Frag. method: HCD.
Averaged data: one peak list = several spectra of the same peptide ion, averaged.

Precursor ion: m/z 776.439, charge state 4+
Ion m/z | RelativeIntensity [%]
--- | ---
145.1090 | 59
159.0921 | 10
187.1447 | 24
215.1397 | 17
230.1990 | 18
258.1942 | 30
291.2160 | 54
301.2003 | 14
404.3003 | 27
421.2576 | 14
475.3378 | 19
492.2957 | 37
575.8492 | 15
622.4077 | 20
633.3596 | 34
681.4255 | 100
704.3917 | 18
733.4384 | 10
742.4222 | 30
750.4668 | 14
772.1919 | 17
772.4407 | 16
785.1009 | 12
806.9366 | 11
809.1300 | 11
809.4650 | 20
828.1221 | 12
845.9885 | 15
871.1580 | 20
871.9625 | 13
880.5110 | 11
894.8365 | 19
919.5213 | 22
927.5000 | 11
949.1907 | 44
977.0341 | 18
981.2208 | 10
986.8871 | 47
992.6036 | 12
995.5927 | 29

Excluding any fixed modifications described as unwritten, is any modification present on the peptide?
Yes, it bears an iTRAQ 4-plex tag on the N-terminus, an iTRAQ 4-plex tag on K7, an iTRAQ 4-plex tag on K14 and an iTRAQ 4-plex tag on K21.

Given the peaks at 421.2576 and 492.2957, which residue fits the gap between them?
The residue matching the gap of 71.0381 is alanine (A), residue mass 71.0371.

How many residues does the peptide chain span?
21 residues long.

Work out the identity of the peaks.
291.2160 → y1
404.3003 → y2
475.3378 → y3
622.4077 → y4
750.4668 → y5
681.4255 → y9 2+
845.9885 → y12 2+
919.5213 → y13 2+
977.0341 → y14 2+
809.1300 → y17 3+
871.1580 → y18 3+
894.8365 → y19 3+
949.1907 → y20 3+
258.1942 → b1
421.2576 → b2
492.2957 → b3
575.8492 → b7 2+
633.3596 → b8 2+
742.4222 → b10 2+
806.9366 → b11 2+
704.3917 → b14 3+
785.1009 → b16 3+
733.4384 → y5-NH3
230.1990 → a1
772.1919 → precursor-NH3 4+
159.0921 → imm. W
145.1090 → intact tag
772.4407 → precursor-NH3 4+ isotope
809.4650 → y17 3+ isotope

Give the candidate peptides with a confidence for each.
1. [+144.1021]-IYAWTVK[+144.1021]DFAEEPK[+144.1021]IEQFALK[+144.1021]	0.99

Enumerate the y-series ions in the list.
y1, y2, y3, y4, y5, y9, y12, y13, y14, y17, y18, y19 and y20.

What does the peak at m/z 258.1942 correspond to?
The ion observed at m/z 258.1942 is b1. It represents the first residue (I), charge 1+.

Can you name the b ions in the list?
b1, b2, b3, b7, b8, b10, b11, b14 and b16.